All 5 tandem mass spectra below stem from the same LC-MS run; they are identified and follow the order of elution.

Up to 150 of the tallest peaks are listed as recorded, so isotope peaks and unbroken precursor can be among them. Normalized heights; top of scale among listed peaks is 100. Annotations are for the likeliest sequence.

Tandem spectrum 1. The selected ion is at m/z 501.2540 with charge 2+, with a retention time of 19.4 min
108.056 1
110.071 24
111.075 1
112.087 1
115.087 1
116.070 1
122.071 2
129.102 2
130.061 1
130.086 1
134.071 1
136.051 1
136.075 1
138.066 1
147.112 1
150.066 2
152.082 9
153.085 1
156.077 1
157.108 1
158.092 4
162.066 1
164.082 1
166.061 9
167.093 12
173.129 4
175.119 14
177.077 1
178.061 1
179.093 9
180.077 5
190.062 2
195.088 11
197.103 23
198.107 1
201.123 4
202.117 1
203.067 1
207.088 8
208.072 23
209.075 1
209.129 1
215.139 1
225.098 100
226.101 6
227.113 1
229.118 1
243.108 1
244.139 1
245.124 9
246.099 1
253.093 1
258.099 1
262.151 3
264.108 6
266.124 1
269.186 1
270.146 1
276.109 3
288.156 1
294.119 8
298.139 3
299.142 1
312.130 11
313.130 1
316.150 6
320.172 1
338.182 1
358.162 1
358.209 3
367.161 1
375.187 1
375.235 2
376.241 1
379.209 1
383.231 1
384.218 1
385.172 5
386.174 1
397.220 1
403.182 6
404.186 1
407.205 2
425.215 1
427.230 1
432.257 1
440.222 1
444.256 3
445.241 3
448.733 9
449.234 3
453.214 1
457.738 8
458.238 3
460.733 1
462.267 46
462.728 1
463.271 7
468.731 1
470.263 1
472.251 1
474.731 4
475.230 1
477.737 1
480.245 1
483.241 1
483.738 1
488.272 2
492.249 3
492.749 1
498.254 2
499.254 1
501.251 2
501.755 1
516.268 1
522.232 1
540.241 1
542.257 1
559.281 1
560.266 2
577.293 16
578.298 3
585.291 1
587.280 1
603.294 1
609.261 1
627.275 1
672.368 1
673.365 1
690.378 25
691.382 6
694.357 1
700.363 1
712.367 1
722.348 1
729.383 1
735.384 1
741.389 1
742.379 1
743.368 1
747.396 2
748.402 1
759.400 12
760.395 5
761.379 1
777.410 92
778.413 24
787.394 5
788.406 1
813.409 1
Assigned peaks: y1 = 175.119 | y2 = 262.151 | y3 = 375.235 | y4 = 462.267 | y5 = 577.293 | y6 = 690.378 | y7 = 777.410 | y8^2+ = 457.738 | b2 = 225.098 | b3 = 312.130 | b4 = 425.215 | b5 = 540.241 | b6 = 627.275 | y1-18 = 157.108 | y1-17 = 158.092 | y2-18 = 244.139 | y2-17 = 245.124 | y3-17 = 358.209 | y4-18 = 444.256 | y4-17 = 445.241 | y5-18 = 559.281 | y5-17 = 560.266 | y6-18 = 672.368 | y7-18 = 759.400 | y8-18^2+ = 448.733 | b2-18 = 207.088 | b3-18 = 294.119 | b4-18 = 407.205 | b5-18 = 522.232 | b6-18 = 609.261 | b7-18 = 722.348 | a2 = 197.103 | a4 = 397.220 | prec-18^2+ = 492.249 | prec^2+ = 501.251 | int SL-28 = 173.129 | int SL = 201.123 | int DS = 203.067 | int LD = 229.118 | int SLS-18 = 270.146 | int SLS = 288.156 | int SLD-18 = 298.139 | int SLD = 316.150 | int HSL-18 = 320.172 | int HSL = 338.182 | int SLDS = 403.182 | H immonium = 110.071 | R-17 immonium = 112.087 | H immonium isotope = 111.075 | a2 isotope = 198.107 | b2 isotope = 226.101 | int SLD-18 isotope = 299.142 | b3 isotope = 313.130 | y3 isotope = 376.241 | int SLDS isotope = 404.186 | y8-18^2+ isotope = 449.234 | y8^2+ isotope = 458.238 | y4 isotope = 463.271 | prec-18^2+ isotope = 492.749 | prec^2+ isotope = 501.755 | y5 isotope = 578.298 | y6 isotope = 691.382 | y7 isotope = 778.413
Leading candidate: SHSLDSLSR
Posterior probability: 99%
Calculated monoisotopic mass: 1000.4938 Da
Mass error: -0.3 ppm
Matched intensity: 75%
Bond coverage: 8 of 8
Measured neutral mass: 1000.493 Da

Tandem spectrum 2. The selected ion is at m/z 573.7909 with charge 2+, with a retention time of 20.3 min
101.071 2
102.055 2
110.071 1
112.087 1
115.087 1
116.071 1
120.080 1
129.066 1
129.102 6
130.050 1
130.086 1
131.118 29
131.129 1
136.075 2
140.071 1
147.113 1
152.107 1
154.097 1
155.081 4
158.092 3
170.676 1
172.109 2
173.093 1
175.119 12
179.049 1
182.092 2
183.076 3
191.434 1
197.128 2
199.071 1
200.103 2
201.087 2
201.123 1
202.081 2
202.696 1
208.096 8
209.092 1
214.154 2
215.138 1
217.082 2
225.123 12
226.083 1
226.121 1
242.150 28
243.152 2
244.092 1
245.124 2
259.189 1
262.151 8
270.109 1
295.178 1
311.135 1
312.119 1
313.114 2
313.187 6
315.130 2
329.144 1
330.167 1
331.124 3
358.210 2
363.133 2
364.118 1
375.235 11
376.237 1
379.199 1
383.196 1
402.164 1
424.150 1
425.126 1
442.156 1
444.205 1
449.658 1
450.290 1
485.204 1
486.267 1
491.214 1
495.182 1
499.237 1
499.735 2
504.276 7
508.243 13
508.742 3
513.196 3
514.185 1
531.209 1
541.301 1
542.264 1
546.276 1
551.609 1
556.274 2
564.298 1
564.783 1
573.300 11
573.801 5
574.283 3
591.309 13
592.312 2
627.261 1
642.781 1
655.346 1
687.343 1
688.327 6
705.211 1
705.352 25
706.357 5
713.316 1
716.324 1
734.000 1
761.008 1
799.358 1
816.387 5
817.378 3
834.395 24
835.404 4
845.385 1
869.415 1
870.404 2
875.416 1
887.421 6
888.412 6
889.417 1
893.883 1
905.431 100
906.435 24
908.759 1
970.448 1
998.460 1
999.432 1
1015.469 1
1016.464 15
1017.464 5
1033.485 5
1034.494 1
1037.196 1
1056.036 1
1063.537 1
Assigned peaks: y1 = 175.119 | y2 = 262.151 | y3 = 375.235 | y4 = 504.276 | y5 = 591.309 | y6 = 705.352 | y7 = 834.395 | y8 = 905.431 | y9 = 1033.485 | b2 = 242.150 | b3 = 313.187 | b5 = 556.274 | y1-17 = 158.092 | y2-17 = 245.124 | y3-17 = 358.210 | y4-18 = 486.267 | y6-18 = 687.343 | y6-17 = 688.327 | y7-18 = 816.387 | y8-18 = 887.421 | y8-17 = 888.412 | y9-17 = 1016.464 | y9-18^2+ = 508.243 | b2-17 = 225.123 | b3-18 = 295.178 | a2 = 214.154 | prec-18^2+ = 564.783 | int QA-28 = 172.109 | int AE-28 = 173.093 | int AE-18 = 183.076 | int SE-18 = 199.071 | int QA = 200.103 | int AE = 201.087 | int LS = 201.123 | int NS = 202.081 | int SE = 217.082 | int EN-18 = 226.083 | int EN = 244.092 | int QAE-18 = 311.135 | int ENS-18 = 313.114 | int AEN = 315.130 | int QAE = 329.144 | int SEL = 330.167 | int ENS = 331.124 | int AENS = 402.164 | Q immonium = 101.071 | E immonium = 102.055 | R-17 immonium = 112.087 | b2 isotope = 243.152 | y3 isotope = 376.237 | y9-18^2+ isotope = 508.742 | y5 isotope = 592.312 | y6 isotope = 706.357 | y7 isotope = 835.404 | y8-17 isotope = 889.417 | y8 isotope = 906.435 | y9-17 isotope = 1017.464 | y9 isotope = 1034.494
Leading candidate: LQAENSELSR
Posterior probability: 99%
Calculated monoisotopic mass: 1145.5677 Da
Mass error: -0.4 ppm
Matched intensity: 74%
Bond coverage: 9 of 9
Measured neutral mass: 1145.567 Da

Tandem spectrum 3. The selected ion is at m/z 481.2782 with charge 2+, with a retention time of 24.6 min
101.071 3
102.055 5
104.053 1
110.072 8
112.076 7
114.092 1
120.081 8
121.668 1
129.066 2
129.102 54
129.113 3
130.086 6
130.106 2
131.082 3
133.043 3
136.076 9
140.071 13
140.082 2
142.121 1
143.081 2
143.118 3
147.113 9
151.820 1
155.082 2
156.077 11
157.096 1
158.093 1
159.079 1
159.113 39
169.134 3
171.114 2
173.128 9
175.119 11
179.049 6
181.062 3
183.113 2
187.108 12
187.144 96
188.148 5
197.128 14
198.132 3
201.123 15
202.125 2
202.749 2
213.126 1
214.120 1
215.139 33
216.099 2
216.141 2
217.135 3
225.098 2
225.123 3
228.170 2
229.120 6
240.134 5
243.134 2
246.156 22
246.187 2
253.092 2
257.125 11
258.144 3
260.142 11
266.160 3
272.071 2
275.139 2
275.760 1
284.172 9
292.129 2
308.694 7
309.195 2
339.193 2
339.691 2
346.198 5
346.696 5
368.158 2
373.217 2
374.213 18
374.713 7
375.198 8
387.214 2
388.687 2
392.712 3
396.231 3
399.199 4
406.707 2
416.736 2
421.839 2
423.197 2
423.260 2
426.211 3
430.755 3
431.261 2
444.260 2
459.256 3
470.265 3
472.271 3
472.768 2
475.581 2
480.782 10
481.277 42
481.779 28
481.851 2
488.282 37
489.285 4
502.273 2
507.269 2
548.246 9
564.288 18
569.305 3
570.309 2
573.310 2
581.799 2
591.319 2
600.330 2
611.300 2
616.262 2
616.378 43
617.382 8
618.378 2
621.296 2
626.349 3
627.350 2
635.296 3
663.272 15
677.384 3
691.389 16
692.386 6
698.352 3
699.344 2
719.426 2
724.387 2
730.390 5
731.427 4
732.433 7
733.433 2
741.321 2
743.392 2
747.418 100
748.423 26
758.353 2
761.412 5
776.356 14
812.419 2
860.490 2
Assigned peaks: y1 = 175.119 | y2 = 246.156 | y3 = 375.198 | y4 = 488.282 | y5 = 616.378 | y5^2+ = 308.694 | y6 = 747.418 | y6^2+ = 374.213 | y7^2+ = 430.755 | b2 = 215.139 | y1-17 = 158.093 | y6-17 = 730.390 | b2-18 = 197.128 | a2 = 187.144 | prec-18^2+ = 472.271 | prec^2+ = 481.277 | int LE-18 = 225.123 | int LE = 243.134 | int MK = 260.142 | int MKLE = 502.273 | E immonium = 102.055 | M immonium = 104.053 | R immonium = 129.113 | a2 isotope = 188.148 | b2-18 isotope = 198.132 | b2 isotope = 216.141 | y5^2+ isotope = 309.195 | y6^2+ isotope = 374.713 | y7^2+ isotope = 431.261 | prec-18^2+ isotope = 472.768 | prec^2+ isotope = 481.779 | y4 isotope = 489.285 | y5 isotope = 617.382 | y6 isotope = 748.423
Leading candidate: TIMKLEAR
Posterior probability: 99%
Calculated monoisotopic mass: 960.5426 Da
Mass error: -0.8 ppm
Matched intensity: 52%
Bond coverage: 7 of 7
Measured neutral mass: 960.542 Da

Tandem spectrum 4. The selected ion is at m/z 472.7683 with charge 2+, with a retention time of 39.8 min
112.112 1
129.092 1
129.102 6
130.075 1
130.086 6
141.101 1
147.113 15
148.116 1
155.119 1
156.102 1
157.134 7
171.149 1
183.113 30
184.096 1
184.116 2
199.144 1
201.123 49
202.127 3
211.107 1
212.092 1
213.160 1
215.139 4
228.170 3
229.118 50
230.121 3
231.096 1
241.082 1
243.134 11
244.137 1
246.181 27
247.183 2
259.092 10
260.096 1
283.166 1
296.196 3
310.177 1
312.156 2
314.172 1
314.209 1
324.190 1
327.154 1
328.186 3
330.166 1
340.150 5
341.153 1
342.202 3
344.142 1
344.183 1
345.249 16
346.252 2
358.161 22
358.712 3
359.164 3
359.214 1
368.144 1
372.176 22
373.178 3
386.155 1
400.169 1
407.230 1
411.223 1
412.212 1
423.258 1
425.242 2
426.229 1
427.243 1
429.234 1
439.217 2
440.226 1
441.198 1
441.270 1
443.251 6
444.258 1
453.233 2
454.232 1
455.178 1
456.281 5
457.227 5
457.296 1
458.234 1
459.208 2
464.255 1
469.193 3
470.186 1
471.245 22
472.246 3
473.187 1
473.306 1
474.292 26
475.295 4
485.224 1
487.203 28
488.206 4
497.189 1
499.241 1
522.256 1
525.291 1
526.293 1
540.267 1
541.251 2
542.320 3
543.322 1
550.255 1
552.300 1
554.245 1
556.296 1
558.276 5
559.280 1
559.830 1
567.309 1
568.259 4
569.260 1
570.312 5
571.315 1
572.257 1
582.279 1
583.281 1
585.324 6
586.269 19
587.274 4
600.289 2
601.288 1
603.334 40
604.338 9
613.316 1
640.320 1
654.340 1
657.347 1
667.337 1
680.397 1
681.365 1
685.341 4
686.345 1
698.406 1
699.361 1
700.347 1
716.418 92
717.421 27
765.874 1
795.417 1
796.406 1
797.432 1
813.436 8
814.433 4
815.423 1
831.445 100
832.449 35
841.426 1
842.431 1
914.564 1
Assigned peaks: y1 = 147.113 | y2 = 246.181 | y3 = 345.249 | y5 = 603.334 | y6 = 716.418 | y6^2+ = 358.712 | y7 = 831.445 | b2 = 229.118 | b3 = 342.202 | b5 = 600.289 | b6 = 699.361 | y1-18 = 129.102 | y1-17 = 130.086 | y2-18 = 228.170 | y4-18 = 456.281 | y5-18 = 585.324 | y6-18 = 698.406 | y7-18 = 813.436 | b2-18 = 211.107 | b3-18 = 324.190 | b4-18 = 453.233 | b5-18 = 582.279 | a2 = 201.123 | a3 = 314.209 | prec-17^2+ = 464.255 | int VV-28 = 171.149 | int VV = 199.144 | int LE-28 = 215.139 | int EE-28 = 231.096 | int EE-18 = 241.082 | int LE = 243.134 | int EE = 259.092 | int EVV-18 = 310.177 | int EVV = 328.186 | int DLE-18 = 340.150 | int DLE = 358.161 | int LEE = 372.176 | int EEVV = 457.227 | int LEEV = 471.245 | int DLEE = 487.203 | y1 isotope = 148.116 | a2 isotope = 202.127 | b2 isotope = 230.121 | int LE isotope = 244.137 | y2 isotope = 247.183 | int EE isotope = 260.096 | int DLE-18 isotope = 341.153 | y3 isotope = 346.252 | int DLE isotope = 359.164 | y6^2+ isotope = 359.214 | int LEE isotope = 373.178 | b4-18 isotope = 454.232 | int EEVV isotope = 458.234 | int LEEV isotope = 472.246 | int DLEE isotope = 488.206 | b5-18 isotope = 583.281 | b5 isotope = 601.288 | y5 isotope = 604.338 | y6 isotope = 717.421 | y7-18 isotope = 814.433 | y7 isotope = 832.449
Leading candidate: LDLEEVVK
Posterior probability: 99%
Calculated monoisotopic mass: 943.5226 Da
Mass error: -0.6 ppm
Matched intensity: 79%
Bond coverage: 6 of 7
Measured neutral mass: 943.522 Da

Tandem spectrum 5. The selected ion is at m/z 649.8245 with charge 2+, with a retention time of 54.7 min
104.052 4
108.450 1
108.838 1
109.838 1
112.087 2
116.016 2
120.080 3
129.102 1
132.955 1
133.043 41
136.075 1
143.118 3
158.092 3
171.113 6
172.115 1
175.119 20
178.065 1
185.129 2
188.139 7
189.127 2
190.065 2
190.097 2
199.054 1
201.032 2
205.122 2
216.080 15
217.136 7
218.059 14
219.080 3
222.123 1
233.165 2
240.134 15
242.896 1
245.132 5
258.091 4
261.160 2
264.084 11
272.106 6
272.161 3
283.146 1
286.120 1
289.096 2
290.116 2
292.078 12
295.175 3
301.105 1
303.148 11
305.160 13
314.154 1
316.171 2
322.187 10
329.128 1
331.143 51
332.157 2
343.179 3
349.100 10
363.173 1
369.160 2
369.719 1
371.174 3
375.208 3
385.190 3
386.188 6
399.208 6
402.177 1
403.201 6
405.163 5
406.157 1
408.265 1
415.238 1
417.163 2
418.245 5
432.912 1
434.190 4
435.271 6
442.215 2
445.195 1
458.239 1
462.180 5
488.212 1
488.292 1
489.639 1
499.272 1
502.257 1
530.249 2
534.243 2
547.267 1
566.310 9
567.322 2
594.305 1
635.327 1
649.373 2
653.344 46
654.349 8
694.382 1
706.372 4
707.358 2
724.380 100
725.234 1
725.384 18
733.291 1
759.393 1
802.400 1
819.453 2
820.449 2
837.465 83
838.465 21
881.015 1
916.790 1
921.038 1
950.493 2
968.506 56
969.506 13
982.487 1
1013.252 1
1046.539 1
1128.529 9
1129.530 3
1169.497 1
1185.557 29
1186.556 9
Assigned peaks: y1 = 175.119 | y2 = 322.187 | y3 = 435.271 | y4 = 566.310 | y5 = 653.344 | y6 = 724.380 | y7 = 837.465 | y8 = 968.506 | y9 = 1128.529 | y10 = 1185.557 | b2 = 171.113 | b3 = 331.143 | b4 = 462.180 | y1-17 = 158.092 | y2-17 = 305.160 | y3-17 = 418.245 | y5-18 = 635.327 | y6-18 = 706.372 | y6-17 = 707.358 | y7-18 = 819.453 | y8-18 = 950.493 | a2 = 143.118 | a3 = 303.148 | a4 = 434.190 | int LA = 185.129 | int GC[Carbamidomethyl]-28 = 190.065 | int ML-28 = 217.136 | int GC[Carbamidomethyl] = 218.059 | int SM = 219.080 | int IF-28 = 233.165 | int ML = 245.132 | int IF = 261.160 | int C[Carbamidomethyl]M-28 = 264.084 | int ASM-18 = 272.106 | int LAS = 272.161 | int ASM = 290.116 | int C[Carbamidomethyl]M = 292.078 | int MLA = 316.171 | int GC[Carbamidomethyl]M = 349.100 | int MLAS = 403.201 | int C[Carbamidomethyl]ML = 405.163 | M immonium = 104.052 | R-17 immonium = 112.087 | F immonium = 120.080 | C(cam) immonium = 133.043 | b2 isotope = 172.115 | y5 isotope = 654.349 | y6 isotope = 725.384 | y7 isotope = 838.465 | y8 isotope = 969.506 | y9 isotope = 1129.530 | y10 isotope = 1186.556
Leading candidate: LGC[Carbamidomethyl]MLASMIFR
Posterior probability: 99%
Calculated monoisotopic mass: 1297.6345 Da
Mass error: -0.0 ppm
Matched intensity: 83%
Bond coverage: 10 of 10
Measured neutral mass: 1297.634 Da

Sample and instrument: Recorded for this sample: run type: standard. Fragmentation = HCD. No biological sample was used; the peptides were synthesised.